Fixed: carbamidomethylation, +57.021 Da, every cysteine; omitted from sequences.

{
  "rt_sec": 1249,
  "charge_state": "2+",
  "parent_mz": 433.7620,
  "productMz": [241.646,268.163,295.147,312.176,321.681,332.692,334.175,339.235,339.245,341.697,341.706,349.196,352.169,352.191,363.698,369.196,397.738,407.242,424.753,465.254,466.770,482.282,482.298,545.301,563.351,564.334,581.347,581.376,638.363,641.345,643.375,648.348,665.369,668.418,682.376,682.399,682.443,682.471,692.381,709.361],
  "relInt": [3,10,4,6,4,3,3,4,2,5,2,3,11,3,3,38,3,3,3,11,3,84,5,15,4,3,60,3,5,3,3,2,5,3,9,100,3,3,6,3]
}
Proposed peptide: ALTVIGHR (0.99)
Calculated mass: 865.5134 Da
Error: -4.5 ppm
Intensity explained: 78%
Bond coverage: 5 of 7
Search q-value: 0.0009
Protein match: Glycerophosphoryl diester phosphodiesterase (CCNA_02240, A0A0H3C9X0)
Organism: Caulobacter vibrioides
Measured neutral mass: 865.509 Da
Specificity: one end was not made by the enzyme
Stretches of unproven order: A1-L2, H7-R8
Peak identities: 241.646 is y4^2+, 268.163 is b3-18, 295.147 is y2-17, 312.176 is y2, 332.692 is y6-18^2+, 341.706 is y6^2+, 352.169 is y3-17, 369.196 is y3, 407.242 is int. VIGH, 424.753 is parent-18^2+, 465.254 is y4-17, 482.282 is y4, 564.334 is y5-17, 581.347 is y5, 665.369 is y6-17, 682.399 is y6

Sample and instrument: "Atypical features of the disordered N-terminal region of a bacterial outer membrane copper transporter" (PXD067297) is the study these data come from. Organism of origin: Caulobacter vibrioides NA1000. Sample details: strain: NA1000; medium: PYE. Protease for the digest: trypsin. Data were collected on timsTOF Pro.